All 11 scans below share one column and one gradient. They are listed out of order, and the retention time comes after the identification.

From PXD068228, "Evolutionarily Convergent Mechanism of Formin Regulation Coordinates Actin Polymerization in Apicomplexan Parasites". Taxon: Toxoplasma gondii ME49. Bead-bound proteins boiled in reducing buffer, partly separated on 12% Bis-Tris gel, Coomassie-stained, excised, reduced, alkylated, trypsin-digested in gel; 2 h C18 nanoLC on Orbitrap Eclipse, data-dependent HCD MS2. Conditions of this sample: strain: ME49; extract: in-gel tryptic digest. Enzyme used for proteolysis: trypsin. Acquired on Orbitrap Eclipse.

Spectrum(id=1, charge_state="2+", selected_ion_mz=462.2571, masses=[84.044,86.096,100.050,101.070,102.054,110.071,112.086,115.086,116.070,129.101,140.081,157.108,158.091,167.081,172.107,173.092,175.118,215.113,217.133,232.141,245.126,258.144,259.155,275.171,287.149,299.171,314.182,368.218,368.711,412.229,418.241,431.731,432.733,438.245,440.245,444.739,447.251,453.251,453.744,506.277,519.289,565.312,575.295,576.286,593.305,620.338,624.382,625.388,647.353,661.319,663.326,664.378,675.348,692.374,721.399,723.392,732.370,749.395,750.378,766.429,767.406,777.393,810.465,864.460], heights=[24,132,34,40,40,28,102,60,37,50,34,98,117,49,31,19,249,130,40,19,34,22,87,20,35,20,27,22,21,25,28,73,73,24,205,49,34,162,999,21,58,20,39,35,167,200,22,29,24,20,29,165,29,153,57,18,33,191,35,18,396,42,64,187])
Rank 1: RFTTSVGR
Assignment confidence: confident, 99%
Fragment annotation: immonium R-NH3 112.09, y1-H2O+ 157.11, y1-NH3+ 158.09, y1+ 175.12, y2-NH3+ 215.11, y2+ 232.14, b4-NH3++ 245.13, b2-NH3+ 287.15, y3-NH3+ 314.18, y4+ 418.24, prec-H2O++ 453.25, prec-NH3++ 453.74, b4+ 506.28, y5+ 519.29, a5+ 565.31, b5-H2O+ 575.30, b5+ 593.31, y6+ 620.34, a6+ 664.38, b6-NH3+ 675.35, b6+ 692.37, a7+ 721.40, b7-NH3+ 732.37, b7+ 749.40, y7-NH3+ 750.38, y7+ 767.41
tR = 14.4 min

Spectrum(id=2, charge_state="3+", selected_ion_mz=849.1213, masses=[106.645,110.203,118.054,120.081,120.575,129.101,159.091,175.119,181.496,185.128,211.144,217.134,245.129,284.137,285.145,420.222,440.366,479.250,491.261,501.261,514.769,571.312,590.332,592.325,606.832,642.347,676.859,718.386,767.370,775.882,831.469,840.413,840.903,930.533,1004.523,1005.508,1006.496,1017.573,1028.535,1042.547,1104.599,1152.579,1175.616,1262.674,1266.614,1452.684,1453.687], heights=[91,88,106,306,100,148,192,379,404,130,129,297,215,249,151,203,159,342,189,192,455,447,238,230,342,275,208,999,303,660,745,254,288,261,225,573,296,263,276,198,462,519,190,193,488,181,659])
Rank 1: AAAAGHLPGGPGALAASASSVLGAVAGSTR
Assignment confidence: confident, 99%
Fragment annotation: y1+ 175.12, int AL 185.13, int LP 211.14, y4+ 420.22, b12++ 479.25, y5+ 491.26, b13++ 514.77, b14++ 571.31, y6+ 590.33, b7+ 592.33, b15++ 606.83, b16++ 642.35, b17-H2O++ 676.86, y8+ 718.39, y9+ 831.47, y10+ 930.53, y11+ 1017.57, b13+ 1028.54, y12+ 1104.60, y14+ 1262.67
tR = 93.6 min

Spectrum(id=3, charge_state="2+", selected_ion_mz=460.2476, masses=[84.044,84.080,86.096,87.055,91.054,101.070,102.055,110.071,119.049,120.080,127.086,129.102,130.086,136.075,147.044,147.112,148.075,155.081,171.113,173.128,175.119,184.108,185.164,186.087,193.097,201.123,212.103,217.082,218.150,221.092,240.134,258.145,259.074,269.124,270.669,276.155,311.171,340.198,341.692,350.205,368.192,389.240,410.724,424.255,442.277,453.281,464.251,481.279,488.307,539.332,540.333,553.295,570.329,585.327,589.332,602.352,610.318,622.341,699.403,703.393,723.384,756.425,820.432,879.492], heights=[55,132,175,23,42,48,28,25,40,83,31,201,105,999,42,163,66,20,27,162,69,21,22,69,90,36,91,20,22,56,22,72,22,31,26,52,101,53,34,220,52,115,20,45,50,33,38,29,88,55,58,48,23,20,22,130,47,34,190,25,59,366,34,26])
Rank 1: YGPNVLEK
Assignment confidence: confident, 99%
Fragment annotation: immonium E-H2O 84.04, immonium K-NH3 84.08, immonium L/I 86.10, immonium N 87.06, immonium E 102.06, int GP-CO 127.09, y1-H2O+ 129.10, y1-NH3+ 130.09, immonium Y 136.08, y1+ 147.11, int GP 155.08, int PN-CO 184.11, a2+ 193.10, int PN 212.10, b2+ 221.09, y2-H2O+ 258.15, int GPN 269.12, y2+ 276.16, int PNV 311.17, y6-NH3++ 341.69, y6++ 350.21, int GPNV 368.19, y3+ 389.24, int PNVL 424.26, y4+ 488.31, int PNVLE 553.30, y5-NH3+ 585.33, y5+ 602.35, y6+ 699.40, y7+ 756.43
tR = 31.6 min

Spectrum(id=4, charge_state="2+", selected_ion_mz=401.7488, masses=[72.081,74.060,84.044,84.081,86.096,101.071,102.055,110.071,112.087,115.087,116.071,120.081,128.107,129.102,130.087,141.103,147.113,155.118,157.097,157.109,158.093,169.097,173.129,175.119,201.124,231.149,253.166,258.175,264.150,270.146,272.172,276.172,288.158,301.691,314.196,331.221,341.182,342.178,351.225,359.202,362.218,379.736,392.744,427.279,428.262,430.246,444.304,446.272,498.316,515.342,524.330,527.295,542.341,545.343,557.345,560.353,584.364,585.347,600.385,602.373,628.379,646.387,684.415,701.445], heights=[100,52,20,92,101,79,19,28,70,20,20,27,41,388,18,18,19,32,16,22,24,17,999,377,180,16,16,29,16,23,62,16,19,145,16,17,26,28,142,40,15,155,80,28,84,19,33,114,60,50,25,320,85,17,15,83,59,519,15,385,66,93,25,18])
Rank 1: TVSAIRR
Assignment confidence: confident, 99%
Fragment annotation: immonium V 72.08, a1+ 74.06, immonium L/I 86.10, immonium R-NH3 112.09, y1-H2O+ 157.11, y1-NH3+ 158.09, a2+ 173.13, y1+ 175.12, b2+ 201.12, y4++ 258.18, b3-H2O+ 270.15, b3+ 288.16, y5++ 301.69, y2-NH3+ 314.20, y2+ 331.22, b4-H2O+ 341.18, y6++ 351.23, prec-H2O++ 392.74, y3-NH3+ 427.28, int SAIR 428.26, y3+ 444.30, y4-NH3+ 498.32, y4+ 515.34, y5-H2O+ 584.36, y5-NH3+ 585.35, a6+ 600.39, y5+ 602.37, b6+ 628.38, y6-NH3+ 684.42, y6+ 701.45
tR = 12.0 min

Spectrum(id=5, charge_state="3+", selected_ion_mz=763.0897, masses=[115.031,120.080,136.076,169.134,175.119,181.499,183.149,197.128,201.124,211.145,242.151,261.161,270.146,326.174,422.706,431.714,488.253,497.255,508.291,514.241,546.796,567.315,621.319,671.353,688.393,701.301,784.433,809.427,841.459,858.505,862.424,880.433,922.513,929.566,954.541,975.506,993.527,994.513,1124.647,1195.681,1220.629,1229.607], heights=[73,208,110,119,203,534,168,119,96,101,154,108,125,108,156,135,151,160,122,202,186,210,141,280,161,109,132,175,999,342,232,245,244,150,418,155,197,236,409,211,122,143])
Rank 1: GGGLHGAAATSIVAGLIGIYYGIR
Assignment confidence: confident, 99%
Fragment annotation: immonium Y 136.08, y1+ 175.12, int SI 201.12, int AGL 242.15, b11-H2O++ 431.71, b12-H2O++ 488.25, b12++ 497.26, y4+ 508.29, b13++ 546.80, b8+ 621.32, y5+ 671.35, y6+ 784.43, y7+ 841.46, b11-H2O+ 862.42, b11+ 880.43, y8+ 954.54, b12-H2O+ 975.51, b12+ 993.53, y10+ 1124.65, y11+ 1195.68, b15+ 1220.63
tR = 111.6 min

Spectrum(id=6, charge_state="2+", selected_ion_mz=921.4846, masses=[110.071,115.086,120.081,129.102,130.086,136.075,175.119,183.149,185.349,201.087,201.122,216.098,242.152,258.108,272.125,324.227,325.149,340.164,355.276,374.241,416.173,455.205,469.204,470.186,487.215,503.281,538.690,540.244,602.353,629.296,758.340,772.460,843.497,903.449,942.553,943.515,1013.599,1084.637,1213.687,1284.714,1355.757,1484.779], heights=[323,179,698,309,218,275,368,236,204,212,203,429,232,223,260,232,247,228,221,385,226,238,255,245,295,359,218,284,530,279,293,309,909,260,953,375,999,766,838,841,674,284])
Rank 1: AASQEAAEAAVAAVVENLK
Assignment confidence: confident, 99%
Fragment annotation: a2+ 115.09, y1-H2O+ 129.10, y1-NH3+ 130.09, int EA 201.09, int SQ 216.10, int AAV 242.15, int QE 258.11, int EAA 272.13, b4-H2O+ 340.16, y3+ 374.24, b5-H2O+ 469.20, b5-NH3+ 470.19, b5+ 487.22, y4+ 503.28, b6-H2O+ 540.24, y5+ 602.35, b7+ 629.30, b8+ 758.34, y7+ 772.46, y8+ 843.50, y9+ 942.55, y10+ 1013.60, y11+ 1084.64, y12+ 1213.69, y13+ 1284.71, y14+ 1355.76, y15+ 1484.78
tR = 100.3 min

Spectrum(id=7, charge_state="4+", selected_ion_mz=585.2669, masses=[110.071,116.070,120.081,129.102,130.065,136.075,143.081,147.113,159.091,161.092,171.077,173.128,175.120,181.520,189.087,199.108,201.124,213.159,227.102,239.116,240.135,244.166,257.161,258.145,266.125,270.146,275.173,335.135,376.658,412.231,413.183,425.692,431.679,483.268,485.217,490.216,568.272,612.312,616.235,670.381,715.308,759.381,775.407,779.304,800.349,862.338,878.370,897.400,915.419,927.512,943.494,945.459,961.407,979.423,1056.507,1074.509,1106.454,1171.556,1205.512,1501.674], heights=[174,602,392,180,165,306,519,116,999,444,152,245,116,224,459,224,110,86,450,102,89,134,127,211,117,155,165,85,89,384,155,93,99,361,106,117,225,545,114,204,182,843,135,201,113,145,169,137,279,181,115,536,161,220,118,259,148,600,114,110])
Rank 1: STVTTHEM(ox)YTPEWFEAHQK
Assignment confidence: confident, 99%
Fragment annotation: immonium H 110.07, immonium F 120.08, y1-H2O+ 129.10, immonium Y 136.08, y1+ 147.11, immonium W 159.09, a2+ 161.09, b2-H2O+ 171.08, int TV-CO 173.13, b2+ 189.09, int TP 199.11, int TV 201.12, int PE 227.10, int TH 239.12, y2-H2O+ 257.16, y2-NH3+ 258.15, int HQ 266.13, b3-H2O+ 270.15, y2+ 275.17, y3+ 412.23, int PEW 413.18, y4+ 483.27, int FEAH 485.22, y5+ 612.31, y6+ 759.38, y7+ 945.46, y8+ 1074.51, y9+ 1171.56
tR = 51.0 min

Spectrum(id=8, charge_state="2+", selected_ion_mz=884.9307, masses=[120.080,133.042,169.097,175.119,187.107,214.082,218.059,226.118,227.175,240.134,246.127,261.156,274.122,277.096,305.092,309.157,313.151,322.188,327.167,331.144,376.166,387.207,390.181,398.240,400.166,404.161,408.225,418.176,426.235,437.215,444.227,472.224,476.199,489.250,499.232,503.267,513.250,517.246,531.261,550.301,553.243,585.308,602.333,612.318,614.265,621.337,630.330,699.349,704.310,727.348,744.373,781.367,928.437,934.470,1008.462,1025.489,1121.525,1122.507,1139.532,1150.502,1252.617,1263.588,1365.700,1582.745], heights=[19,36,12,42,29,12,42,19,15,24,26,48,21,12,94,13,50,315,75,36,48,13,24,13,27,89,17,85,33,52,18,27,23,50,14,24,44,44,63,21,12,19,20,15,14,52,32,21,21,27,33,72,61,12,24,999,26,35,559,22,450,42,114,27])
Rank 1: VSGC(cam)ILNPFC(cam)AIDFR
Assignment confidence: confident, 99%
Fragment annotation: immonium F 120.08, immonium C(cam) 133.04, b2-H2O+ 169.10, y1+ 175.12, b2+ 187.11, int GC(cam) 218.06, b3-H2O+ 226.12, int IL 227.18, int C(cam)I-CO 246.13, int C(cam)I 274.12, int SGC(cam) 305.09, y2+ 322.19, int GC(cam)I 331.14, a4+ 376.17, int C(cam)IL 387.21, b4+ 404.16, int SGC(cam)I 418.18, y3+ 437.22, int GC(cam)IL 444.23, int PFC(cam)A 476.20, a5+ 489.25, b5-H2O+ 499.23, y8++ 513.25, b5+ 517.25, y4+ 550.30, a6+ 602.33, b6-H2O+ 612.32, y5+ 621.34, b6+ 630.33, int PFC(cam)AID 704.31, b7-NH3+ 727.35, b7+ 744.37, y6+ 781.37, y7+ 928.44, y8-NH3+ 1008.46, y8+ 1025.49, y9-H2O+ 1121.53, y9-NH3+ 1122.51, y9+ 1139.53, y10+ 1252.62, y11+ 1365.70, y13+ 1582.75
tR = 103.5 min

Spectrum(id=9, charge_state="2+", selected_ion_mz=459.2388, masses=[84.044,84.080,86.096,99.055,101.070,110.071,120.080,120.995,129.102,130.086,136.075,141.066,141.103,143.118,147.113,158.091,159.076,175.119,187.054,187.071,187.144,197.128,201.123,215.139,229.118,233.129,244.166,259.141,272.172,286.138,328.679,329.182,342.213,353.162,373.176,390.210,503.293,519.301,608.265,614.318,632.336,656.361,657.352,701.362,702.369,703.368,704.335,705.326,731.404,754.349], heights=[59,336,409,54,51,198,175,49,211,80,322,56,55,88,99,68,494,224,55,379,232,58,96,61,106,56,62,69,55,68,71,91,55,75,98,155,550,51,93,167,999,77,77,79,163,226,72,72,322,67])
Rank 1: DAVELNTR
Assignment confidence: confident, 99%
Fragment annotation: immonium E-H2O 84.04, immonium L/I 86.10, y1-NH3+ 158.09, a2+ 159.08, y1+ 175.12, b2+ 187.07, int VE-CO 201.12, int VE 229.12, y2-NH3+ 259.14, b3+ 286.14, int LNT 329.18, y3+ 390.21, y4+ 503.29, y5+ 632.34, y6+ 731.40
tR = 21.7 min

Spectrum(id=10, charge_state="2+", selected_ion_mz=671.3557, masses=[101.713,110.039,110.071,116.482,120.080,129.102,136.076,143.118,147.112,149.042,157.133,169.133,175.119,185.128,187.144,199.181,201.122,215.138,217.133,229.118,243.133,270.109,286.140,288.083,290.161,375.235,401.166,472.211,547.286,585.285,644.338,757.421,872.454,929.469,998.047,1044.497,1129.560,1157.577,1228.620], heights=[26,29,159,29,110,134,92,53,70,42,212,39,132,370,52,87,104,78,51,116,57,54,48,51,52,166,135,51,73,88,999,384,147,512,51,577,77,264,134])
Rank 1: LALDGDLPGDLSR
Assignment confidence: confident, 99%
Fragment annotation: a2+ 157.13, y1+ 175.12, b2+ 185.13, int LS 201.12, int LD 229.12, int PGD 270.11, int LDG 286.14, int DGD 288.08, y3+ 375.24, int LDGD 401.17, y5+ 547.29, b6+ 585.29, y6+ 644.34, y7+ 757.42, y8+ 872.45, y9+ 929.47, y10+ 1044.50, y11+ 1157.58, y12+ 1228.62
tR = 75.3 min

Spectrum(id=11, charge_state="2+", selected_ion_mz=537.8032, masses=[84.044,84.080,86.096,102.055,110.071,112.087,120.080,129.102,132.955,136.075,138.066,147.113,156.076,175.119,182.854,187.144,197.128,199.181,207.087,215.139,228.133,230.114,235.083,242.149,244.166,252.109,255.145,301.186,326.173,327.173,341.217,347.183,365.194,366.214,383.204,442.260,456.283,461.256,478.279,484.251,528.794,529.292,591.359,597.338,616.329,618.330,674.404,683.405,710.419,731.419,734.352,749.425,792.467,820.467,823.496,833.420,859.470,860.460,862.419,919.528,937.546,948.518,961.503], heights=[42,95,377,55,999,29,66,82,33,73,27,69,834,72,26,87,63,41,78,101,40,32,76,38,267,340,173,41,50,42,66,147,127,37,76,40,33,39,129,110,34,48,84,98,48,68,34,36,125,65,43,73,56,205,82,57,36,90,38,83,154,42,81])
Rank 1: HNLLLTGAVH
Assignment confidence: probable, 90%
Fragment annotation: immonium L/I 86.10, immonium H 110.07, y1-H2O+ 138.07, y1+ 156.08, int LT-CO 187.14, int LT-H2O 197.13, int LT 215.14, int NL 228.13, int TGA 230.11, b2-NH3+ 235.08, b2+ 252.11, y2+ 255.15, int NLL 341.22, b3-H2O+ 347.18, b3+ 365.19, b7-H2O++ 366.21, y4+ 383.20, b4+ 478.28, y5+ 484.25, prec-NH3++ 529.29, b5+ 591.36, y6+ 597.34, b6-H2O+ 674.40, y7+ 710.42, b7-H2O+ 731.42, b7+ 749.43, a8+ 792.47, b8+ 820.47, y8+ 823.50, b9+ 919.53, y9+ 937.55
tR = 37.5 min